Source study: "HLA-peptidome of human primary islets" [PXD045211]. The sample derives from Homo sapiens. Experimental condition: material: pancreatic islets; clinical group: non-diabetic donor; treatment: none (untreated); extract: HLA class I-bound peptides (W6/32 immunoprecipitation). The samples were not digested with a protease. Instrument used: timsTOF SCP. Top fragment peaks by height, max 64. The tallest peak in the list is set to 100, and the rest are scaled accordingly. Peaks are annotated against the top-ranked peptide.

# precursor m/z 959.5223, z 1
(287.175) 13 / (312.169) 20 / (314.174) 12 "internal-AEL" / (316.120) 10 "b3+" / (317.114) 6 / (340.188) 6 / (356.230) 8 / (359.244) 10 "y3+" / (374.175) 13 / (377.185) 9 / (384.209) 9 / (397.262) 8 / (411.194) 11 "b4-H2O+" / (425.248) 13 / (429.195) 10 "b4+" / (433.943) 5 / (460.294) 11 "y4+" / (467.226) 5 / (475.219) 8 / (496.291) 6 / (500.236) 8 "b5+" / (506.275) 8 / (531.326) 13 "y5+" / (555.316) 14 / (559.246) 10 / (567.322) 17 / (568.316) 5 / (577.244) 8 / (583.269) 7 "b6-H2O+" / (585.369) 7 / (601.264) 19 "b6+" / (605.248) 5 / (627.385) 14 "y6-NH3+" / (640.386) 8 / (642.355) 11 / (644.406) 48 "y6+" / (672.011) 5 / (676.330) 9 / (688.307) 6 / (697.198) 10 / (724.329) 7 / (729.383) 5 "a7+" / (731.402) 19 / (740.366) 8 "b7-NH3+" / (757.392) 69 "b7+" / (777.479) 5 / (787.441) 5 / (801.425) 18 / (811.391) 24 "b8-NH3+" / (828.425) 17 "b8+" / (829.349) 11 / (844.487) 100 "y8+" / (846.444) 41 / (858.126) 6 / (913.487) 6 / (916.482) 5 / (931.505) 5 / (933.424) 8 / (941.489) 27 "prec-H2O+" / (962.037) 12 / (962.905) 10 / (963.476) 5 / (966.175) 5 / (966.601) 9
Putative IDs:
- DAELATRAL - medium, 65%
- DAELATRAI - very low, 35%
Mass alone cannot separate the I and L versions.
Observed mass: 958.515 Da